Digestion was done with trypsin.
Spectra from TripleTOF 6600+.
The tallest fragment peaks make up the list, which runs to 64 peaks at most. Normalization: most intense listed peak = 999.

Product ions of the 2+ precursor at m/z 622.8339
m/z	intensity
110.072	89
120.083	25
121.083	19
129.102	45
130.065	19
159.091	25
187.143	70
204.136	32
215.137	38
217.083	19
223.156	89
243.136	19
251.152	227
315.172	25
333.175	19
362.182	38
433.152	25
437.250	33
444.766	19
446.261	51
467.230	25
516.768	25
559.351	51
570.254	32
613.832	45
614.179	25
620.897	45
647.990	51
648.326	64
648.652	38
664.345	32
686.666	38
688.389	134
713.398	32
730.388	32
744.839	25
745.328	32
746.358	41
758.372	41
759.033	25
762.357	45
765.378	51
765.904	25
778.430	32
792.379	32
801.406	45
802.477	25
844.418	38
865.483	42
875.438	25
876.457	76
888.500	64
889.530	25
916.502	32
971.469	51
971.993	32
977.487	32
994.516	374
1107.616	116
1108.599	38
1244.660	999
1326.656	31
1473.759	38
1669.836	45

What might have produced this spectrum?
* HLESLVEYVR - very high

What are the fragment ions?
immonium H 110.07
a2 223.16
b2 251.15
b3-H2O 362.18
y3 437.25
b4 467.23
p-H2O^2 613.83
y5-NH3 648.33
y7 865.48
b8 971.47
y8-NH3 977.49
y8 994.52
y9 1107.62

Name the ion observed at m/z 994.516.
Ion: y8. m/z: 994.516. Corresponds to the last 8 residues (ESLVEYVR), charge 1+.